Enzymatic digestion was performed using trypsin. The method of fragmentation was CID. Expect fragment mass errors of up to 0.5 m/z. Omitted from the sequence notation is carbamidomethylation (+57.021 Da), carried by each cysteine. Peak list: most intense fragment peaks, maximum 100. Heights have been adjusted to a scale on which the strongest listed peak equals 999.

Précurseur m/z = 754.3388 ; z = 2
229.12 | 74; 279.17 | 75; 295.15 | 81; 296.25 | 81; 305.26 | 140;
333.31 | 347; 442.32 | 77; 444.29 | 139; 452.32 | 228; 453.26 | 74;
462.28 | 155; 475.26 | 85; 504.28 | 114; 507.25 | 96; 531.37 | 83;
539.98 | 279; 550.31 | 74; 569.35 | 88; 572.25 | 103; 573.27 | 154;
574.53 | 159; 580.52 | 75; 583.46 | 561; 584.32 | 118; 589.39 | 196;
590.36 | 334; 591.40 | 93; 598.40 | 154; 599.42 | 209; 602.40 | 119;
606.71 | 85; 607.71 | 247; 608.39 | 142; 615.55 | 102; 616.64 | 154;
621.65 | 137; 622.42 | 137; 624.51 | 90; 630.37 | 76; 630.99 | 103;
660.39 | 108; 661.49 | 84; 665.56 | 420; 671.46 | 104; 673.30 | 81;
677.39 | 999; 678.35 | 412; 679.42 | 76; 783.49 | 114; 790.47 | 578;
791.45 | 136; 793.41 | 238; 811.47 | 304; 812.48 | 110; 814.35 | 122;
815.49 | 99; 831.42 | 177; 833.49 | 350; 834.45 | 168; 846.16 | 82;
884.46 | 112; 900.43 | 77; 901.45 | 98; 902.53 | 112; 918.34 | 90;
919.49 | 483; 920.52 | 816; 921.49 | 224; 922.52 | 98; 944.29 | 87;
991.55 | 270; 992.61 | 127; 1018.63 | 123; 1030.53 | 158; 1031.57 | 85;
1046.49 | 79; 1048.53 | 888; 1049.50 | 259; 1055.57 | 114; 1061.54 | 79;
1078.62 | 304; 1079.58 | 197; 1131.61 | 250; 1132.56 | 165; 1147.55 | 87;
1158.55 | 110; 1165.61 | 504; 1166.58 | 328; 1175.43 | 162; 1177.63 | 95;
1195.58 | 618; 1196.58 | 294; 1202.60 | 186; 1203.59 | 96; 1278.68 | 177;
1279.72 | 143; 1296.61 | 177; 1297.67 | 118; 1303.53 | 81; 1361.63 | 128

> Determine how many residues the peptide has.
Length: 12 residues.

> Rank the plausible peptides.
NPTM(+15.99)EELSQEWK (very high)

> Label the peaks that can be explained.
mz,ion
333.31,y2+
462.28,y3+
590.36,y4+
677.39,y5+
790.47,y6+
919.49,y7+
1048.53,y8+
1195.58,y9+
598.40,y9++
1296.61,y10+
831.42,b7+
1046.49,b9+
1361.63,b11+
444.29,y3-H2O+
573.27,y4-NH3+
660.39,y5-NH3+
1030.53,y8-H2O+
295.15,b3-H2O+
296.25,b3-NH3+
442.32,b4-H2O+
572.25,b5-NH3+
814.35,b7-NH3+
900.43,b8-H2O+
1158.55,b10-NH3+
1147.55,a10+
589.39,b5+ or y9-H2O++
901.45,b8-NH3+ or y7-H2O+
591.40,y4+ 13C
678.35,y5+ 13C
791.45,y6+ 13C
1049.50,y8+ 13C
1196.58,y9+ 13C
1297.67,y10+ 13C

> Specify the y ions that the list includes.
y2, y3, y4, y5, y6, y7, y8, y9 and y10.

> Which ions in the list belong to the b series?
b7, b9 and b11.